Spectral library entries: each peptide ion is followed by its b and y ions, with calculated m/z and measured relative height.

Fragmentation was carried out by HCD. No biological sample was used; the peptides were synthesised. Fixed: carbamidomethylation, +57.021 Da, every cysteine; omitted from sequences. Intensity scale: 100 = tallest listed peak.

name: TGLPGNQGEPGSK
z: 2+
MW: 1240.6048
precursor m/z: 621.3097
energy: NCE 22
m/z | Relative intensity (%) | label
159.076 | 1 | b2+
272.160 | 8 | b3+
388.219 | 9 | y4+
485.733 | 100 | y10++
542.275 | 7 | y11++
574.283 | 2 | y6+
854.400 | 5 | b9+
873.406 | 2 | y9+
970.459 | 20 | y10+

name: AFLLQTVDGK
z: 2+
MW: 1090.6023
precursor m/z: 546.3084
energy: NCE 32
m/z | Relative intensity (%) | label
147.113 | 2 | y1+
204.134 | 21 | y2+
219.113 | 100 | b2+
319.161 | 24 | y3+
324.172 | 2 | y6++
332.197 | 50 | b3+
380.714 | 3 | y7++
418.230 | 13 | y4+
437.256 | 4 | y8++
445.281 | 5 | b4+
510.790 | 1 | y9++
519.277 | 40 | y5+
647.336 | 56 | y6+
760.420 | 98 | y7+
873.504 | 83 | y8+
1020.572 | 2 | y9+

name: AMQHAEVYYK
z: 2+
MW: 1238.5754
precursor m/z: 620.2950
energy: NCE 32
m/z | Relative intensity (%) | label
147.113 | 79 | y1+
203.085 | 29 | b2+
310.176 | 95 | y2+
331.143 | 19 | b3+
384.179 | 2 | b7++
455.227 | 56 | y7++
465.711 | 2 | b8++
468.202 | 32 | b4+
473.239 | 41 | y3+
519.256 | 19 | y8++
539.240 | 34 | b5+
572.308 | 30 | y4+
584.776 | 35 | y9++
668.282 | 52 | b6+
701.350 | 33 | y5+
767.350 | 78 | b7+
772.388 | 84 | y6+
909.446 | 100 | y7+
930.414 | 66 | b8+
1037.505 | 31 | y8+
1093.477 | 13 | b9+

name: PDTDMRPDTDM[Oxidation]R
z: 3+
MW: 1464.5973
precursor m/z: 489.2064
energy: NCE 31
m/z | Relative intensity (%) | label
175.119 | 20 | y1+
213.087 | 49 | b2+
314.135 | 7 | b3+
322.154 | 60 | y2+
358.655 | 4 | b6++
375.658 | 1 | y6++
429.162 | 33 | b4+
464.695 | 3 | b8++
519.229 | 80 | y8++
538.229 | 10 | y4+
572.732 | 16 | b10++
576.742 | 11 | y9++
627.266 | 50 | y10++
684.780 | 100 | y11++
716.303 | 39 | b6+
750.309 | 9 | y6+

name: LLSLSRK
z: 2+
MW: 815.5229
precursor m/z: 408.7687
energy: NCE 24
m/z | Relative intensity (%) | label
227.175 | 21 | b2+
295.685 | 11 | y5++
314.207 | 3 | b3+
352.227 | 15 | y6++
390.246 | 6 | y3+
503.330 | 7 | y4+
590.362 | 100 | y5+
670.425 | 1 | b6+
703.446 | 12 | y6+

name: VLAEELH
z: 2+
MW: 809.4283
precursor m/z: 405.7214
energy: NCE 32
m/z | Relative intensity (%) | label
156.077 | 100 | y1+
213.160 | 18 | b2+
269.161 | 30 | y2+
284.197 | 1 | b3+
398.203 | 12 | y3+
527.246 | 11 | y4+
598.283 | 56 | y5+
711.367 | 15 | y6+

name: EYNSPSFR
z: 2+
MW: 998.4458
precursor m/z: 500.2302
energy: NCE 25
m/z | Relative intensity (%) | label
175.119 | 7 | y1+
253.640 | 6 | y4++
293.113 | 9 | b2+
297.156 | 4 | y5++
322.187 | 7 | y2+
407.156 | 2 | b3+
409.219 | 13 | y3+
494.188 | 2 | b4+
506.272 | 100 | y4+
593.304 | 38 | y5+
707.347 | 51 | y6+
870.410 | 2 | y7+

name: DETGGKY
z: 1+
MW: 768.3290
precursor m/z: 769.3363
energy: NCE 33
m/z | Relative intensity (%) | label
245.077 | 62 | b2+
310.176 | 92 | y2+
346.124 | 20 | b3+
367.198 | 49 | y3+
403.146 | 14 | b4+
424.219 | 73 | y4+
460.167 | 52 | b5+
525.267 | 100 | y5+
588.262 | 29 | b6+
654.309 | 35 | y6+